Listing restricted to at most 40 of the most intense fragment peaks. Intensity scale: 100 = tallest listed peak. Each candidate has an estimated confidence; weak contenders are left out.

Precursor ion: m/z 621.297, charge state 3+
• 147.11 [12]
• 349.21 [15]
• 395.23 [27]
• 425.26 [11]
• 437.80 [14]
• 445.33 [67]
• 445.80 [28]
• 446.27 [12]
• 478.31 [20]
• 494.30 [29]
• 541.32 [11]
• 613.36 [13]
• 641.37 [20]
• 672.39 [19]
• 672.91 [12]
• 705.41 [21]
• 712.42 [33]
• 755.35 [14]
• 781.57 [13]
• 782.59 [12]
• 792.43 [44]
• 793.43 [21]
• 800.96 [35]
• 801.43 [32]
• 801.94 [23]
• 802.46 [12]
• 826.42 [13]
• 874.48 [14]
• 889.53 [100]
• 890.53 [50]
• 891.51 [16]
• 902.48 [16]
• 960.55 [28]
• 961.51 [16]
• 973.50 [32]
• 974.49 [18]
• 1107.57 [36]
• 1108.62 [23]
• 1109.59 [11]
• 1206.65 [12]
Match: GGFPC(cam)HVFAPSNIEMAK
Certainty: 99%
Other contenders: nothing close
PTMs: carbamidomethylation on C5; Elemental formula: C83H124N22O23S2; Theoretical neutral mass: 1860.8651 Da; Share of listed intensity explained: 64%; Observed mass: 1860.869 Da
Matched peaks:
y1 147.11
y3 349.21
y8 2+ 445.33
y4 478.31
y12 2+ 672.39
y6 705.41
b7 755.35
y7 792.43
y7 13C 793.43
y14 2+ 800.96
y15 2+ 874.48
y8 889.53
y8 13C 890.53
b8 902.48
y9 960.55
y9 13C 961.51
b9 973.50
b9 13C 974.49
y10 1107.57
y10 13C 1108.62
y11 1206.65

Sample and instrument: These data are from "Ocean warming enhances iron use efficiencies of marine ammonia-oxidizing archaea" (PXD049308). Species sampled: Nitrosopumilus maritimus SCM1. Sample conditions: strain: SCM1; material: whole cells; medium: trace metal clean medium with 1 mM ammonia. Protein digestion was performed with trypsin. MS used: Orbitrap Fusion. Fragment masses are of low resolution, good to about 0.5 m/z.